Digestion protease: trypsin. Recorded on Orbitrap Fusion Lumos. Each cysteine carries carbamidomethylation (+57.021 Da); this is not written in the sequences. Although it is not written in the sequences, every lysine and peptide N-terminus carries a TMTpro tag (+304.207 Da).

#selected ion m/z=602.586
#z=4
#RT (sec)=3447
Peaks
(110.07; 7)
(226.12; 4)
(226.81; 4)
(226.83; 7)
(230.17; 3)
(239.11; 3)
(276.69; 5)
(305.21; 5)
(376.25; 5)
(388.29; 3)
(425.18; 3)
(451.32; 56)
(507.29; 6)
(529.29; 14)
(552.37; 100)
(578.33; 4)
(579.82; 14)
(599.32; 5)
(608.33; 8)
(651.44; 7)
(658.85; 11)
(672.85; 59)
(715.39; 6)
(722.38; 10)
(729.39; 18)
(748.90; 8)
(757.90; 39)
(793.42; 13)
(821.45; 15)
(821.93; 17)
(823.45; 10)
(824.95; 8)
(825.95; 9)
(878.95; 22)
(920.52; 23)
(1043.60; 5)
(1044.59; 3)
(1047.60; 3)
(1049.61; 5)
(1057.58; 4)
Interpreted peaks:
| m/z | ion |
|---|---|
| 451.32 | y1 +K |
| 552.37 | y2 +T |
| 276.69 | y2^2 |
| 651.44 | y3 +V |
| 376.25 | b1 +A |
| 507.29 | b2 +M |
| 578.33 | b3 +A |
| 722.38 | b5 +GS |
| 821.45 | b6 +V |
| 920.52 | b7 +V |
| 1057.58 | b8 +H |
| 529.29 | b8^2 |
| 579.82 | b9^2 +T |
| 608.33 | b10^2 +G |
| 672.85 | b11^2 +E |
| 729.39 | b12^2 +I |
| 757.90 | b13^2 +G |
| 793.42 | b14^2 +A |
| 821.93 | b15^2 +G |
| 878.95 | b16^2 +N |
| 599.32 | b10-H2O^2 |
| 748.90 | b13-H2O^2 |
| 239.11 | int HT |
| 425.18 | int HTGE |
| 110.07 | imm. H |
| 305.21 | cleaved tag |
Match: AMAGSVVHTGEIGAGNVTK, firm
PTMs: only the fixed ones | Chemical formula: C91[13C]14H177N25[15N]4O32S | Backbone bonds with an ion: 17 of 18